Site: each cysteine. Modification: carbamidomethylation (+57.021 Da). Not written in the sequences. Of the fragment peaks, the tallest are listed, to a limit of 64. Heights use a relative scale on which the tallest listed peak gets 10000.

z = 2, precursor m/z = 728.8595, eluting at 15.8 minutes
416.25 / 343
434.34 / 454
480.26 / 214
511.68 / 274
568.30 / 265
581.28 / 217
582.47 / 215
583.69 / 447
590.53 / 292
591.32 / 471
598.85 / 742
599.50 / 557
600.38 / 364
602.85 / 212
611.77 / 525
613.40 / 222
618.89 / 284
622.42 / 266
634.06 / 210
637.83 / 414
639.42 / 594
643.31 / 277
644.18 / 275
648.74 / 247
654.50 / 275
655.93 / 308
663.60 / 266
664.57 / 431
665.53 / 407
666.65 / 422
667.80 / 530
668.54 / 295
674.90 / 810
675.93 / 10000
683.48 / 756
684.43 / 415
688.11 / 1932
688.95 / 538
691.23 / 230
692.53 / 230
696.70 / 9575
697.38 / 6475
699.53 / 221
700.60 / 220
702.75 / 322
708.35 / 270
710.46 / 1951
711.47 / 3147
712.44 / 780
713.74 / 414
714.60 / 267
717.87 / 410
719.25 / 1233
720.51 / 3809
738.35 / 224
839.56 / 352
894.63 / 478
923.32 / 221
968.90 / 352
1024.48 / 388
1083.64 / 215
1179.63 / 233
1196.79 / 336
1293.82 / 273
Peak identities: {"y4+": 434.34, "y7+ +YKN": 839.56, "y4-H2O+": 416.25}
Top candidate: M(ox)LNNEYKNSSLK
Estimated confidence: good, 95%
Formula: C61H101N17O22S
Monoisotopic mass: 1455.7028 Da
Precursor mass error: +1.1 ppm
Intensity explained: 2%
Protein's organism: Staphylococcus aureus
Measured neutral mass: 1455.704 Da
Order not fixed by the main ion series: M1-E5, Y6-N8, S9-K12

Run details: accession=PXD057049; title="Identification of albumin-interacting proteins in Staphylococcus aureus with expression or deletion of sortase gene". The sample was prepared from Staphylococcus aureus. Experimental condition: genotype: srtA deletion; treatment: albumin bait; extract: albumin pull-down. Digestion enzyme: trypsin. Which instrument and fragmentation? LTQ Orbitrap Elite and CID. Low-resolution MS/MS; allow 0.5 m/z on fragment masses.